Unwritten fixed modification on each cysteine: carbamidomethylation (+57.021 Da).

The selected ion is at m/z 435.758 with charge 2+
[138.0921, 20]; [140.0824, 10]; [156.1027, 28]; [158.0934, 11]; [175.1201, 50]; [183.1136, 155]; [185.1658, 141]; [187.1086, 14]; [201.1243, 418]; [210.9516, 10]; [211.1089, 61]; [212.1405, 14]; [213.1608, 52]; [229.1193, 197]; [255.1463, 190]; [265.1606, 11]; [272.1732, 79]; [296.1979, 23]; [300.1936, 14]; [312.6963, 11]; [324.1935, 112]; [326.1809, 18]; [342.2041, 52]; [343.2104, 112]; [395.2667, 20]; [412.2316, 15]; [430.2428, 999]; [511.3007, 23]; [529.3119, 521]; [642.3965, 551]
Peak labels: 175.12 = y1 +R, 272.17 = y2 +P, 343.21 = y3 +A, 430.24 = y4 +S, 529.31 = y5 +V, 265.16 = y5++, 642.40 = y6 +L, 229.12 = b2 +EV, 342.20 = b3 +L, 158.09 = y1-NH3, 255.15 = y2-NH3, 326.18 = y3-NH3, 412.23 = y4-H2O, 511.30 = y5-H2O, 312.70 = y6-H2O++, 211.11 = b2-H2O, 324.19 = b3-H2O, 201.12 = a2, 185.17 = internal VL-CO, 187.11 = internal VS, 213.16 = internal VL, 300.19 = internal LVS
Peptide matches: {"EVLVSAPR": 0.99}
Matched intensity: 93%
Bonds covered: 6 of 7
From protein: Protein O-glucosyltransferase 3 (POGLUT3, Q7Z4H8)

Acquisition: Taxon: Homo sapiens. The fragments were produced by HCD.